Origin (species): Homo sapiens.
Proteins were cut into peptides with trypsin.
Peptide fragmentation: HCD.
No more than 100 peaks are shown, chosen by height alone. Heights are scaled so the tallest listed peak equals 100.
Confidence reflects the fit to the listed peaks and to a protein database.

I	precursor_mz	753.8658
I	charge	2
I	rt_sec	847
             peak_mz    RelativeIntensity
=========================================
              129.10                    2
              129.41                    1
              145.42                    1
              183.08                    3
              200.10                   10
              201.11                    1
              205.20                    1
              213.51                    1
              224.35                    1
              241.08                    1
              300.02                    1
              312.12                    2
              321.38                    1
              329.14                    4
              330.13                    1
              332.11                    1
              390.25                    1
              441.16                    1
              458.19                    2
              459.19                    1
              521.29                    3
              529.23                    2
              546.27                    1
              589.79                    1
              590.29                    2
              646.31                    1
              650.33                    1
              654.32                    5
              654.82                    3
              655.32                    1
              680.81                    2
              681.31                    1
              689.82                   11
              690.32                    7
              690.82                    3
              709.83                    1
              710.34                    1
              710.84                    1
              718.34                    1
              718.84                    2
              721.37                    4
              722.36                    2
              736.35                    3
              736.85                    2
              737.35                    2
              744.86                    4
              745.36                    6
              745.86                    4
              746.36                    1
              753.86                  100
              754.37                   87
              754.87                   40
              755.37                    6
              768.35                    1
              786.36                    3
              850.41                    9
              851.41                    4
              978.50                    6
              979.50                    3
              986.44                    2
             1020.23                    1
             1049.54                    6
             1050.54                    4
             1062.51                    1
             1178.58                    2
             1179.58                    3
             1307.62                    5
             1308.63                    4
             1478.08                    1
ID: AQEEAKEAEMSRK
Estimated confidence: 99%
Elemental formula: C60H103N19O24S
Theoretical neutral mass: 1505.7144 Da
Error: +1.8 ppm
Annotation: 129.10 is y1-H2O, 183.08 is b2-NH3, 200.10 is b2, 201.11 is b2 isotope, 312.12 is b3-NH3, 329.14 is b3, 330.13 is internal EEA, 390.25 is y3, 441.16 is b4-NH3, 458.19 is b4, 459.19 is b4 isotope, 521.29 is y4, 529.23 is b5, 589.79 is y10++, 650.33 is y5, 654.32 is y11++, 654.82 is y11++ isotope, 655.32 is y11++ 2nd isotope, 680.81 is b12++, 681.31 is b12++ isotope, 709.83 is y12-NH3++, 710.34 is y12-NH3++ isotope, 710.84 is y12-NH3++ 2nd isotope, 718.34 is y12++, 721.37 is y6, 744.86 is precursor-H2O++, 745.36 is precursor-NH3++, 745.86 is precursor-NH3++ isotope, 746.36 is precursor-NH3++ 2nd isotope, 753.86 is precursor++, 754.37 is precursor++ isotope, 754.87 is precursor++ 2nd isotope, 755.37 is precursor++ 3rd isotope, 768.35 is b7-H2O, 786.36 is b7, 850.41 is y7, 851.41 is y7 isotope, 978.50 is y8, 979.50 is y8 isotope, 986.44 is b9, 1049.54 is y9, 1050.54 is y9 isotope, 1178.58 is y10, 1179.58 is y10 isotope, 1307.62 is y11, 1308.63 is y11 isotope